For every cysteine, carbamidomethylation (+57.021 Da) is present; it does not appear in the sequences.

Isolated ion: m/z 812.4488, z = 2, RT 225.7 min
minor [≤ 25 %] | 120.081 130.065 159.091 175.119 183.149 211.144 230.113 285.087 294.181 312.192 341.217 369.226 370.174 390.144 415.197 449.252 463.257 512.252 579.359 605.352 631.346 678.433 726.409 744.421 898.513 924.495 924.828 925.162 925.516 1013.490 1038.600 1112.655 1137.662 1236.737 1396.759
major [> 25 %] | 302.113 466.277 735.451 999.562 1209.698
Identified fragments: 175.12 = y1 +R; 369.23 = y3 +PP; 466.28 = y4 +P; 579.36 = y5 +L; 678.43 = y6 +V; 735.45 = y7 +G; 898.51 = y8 +Y; 999.56 = y9 +T; 1112.66 = y10 +I; 1209.70 = y11 +P; 605.35 = y11++; 302.11 = b2 +WD; 415.20 = b3 +I; 512.25 = b4 +P; 449.25 = y4-NH3; 183.15 = int. IP-CO; 211.14 = int. IP; 294.18 = int. PIT-H2O; 312.19 = int. PIT; 631.35 = int. PITYGV; 159.09 = immonium W
Top hit: WDIPITYGVLPPPR
Estimated confidence: 0.99
Mods: none
Calculated mass: 1622.8821 Da
Intensity explained: 74%
Cleavages seen: 11 of 13
Protein match: Host cell factor 1 (HCFC1, P51610)

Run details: The sample was sourced from Homo sapiens. Sample conditions: material: peripheral blood mononuclear cell nuclear extract; treatment: none (nuclear proteome); extract: nuclear extract, FASP digest; method: label-free, SAX fractionation; fraction: SAX pH 6. These are HCD spectra.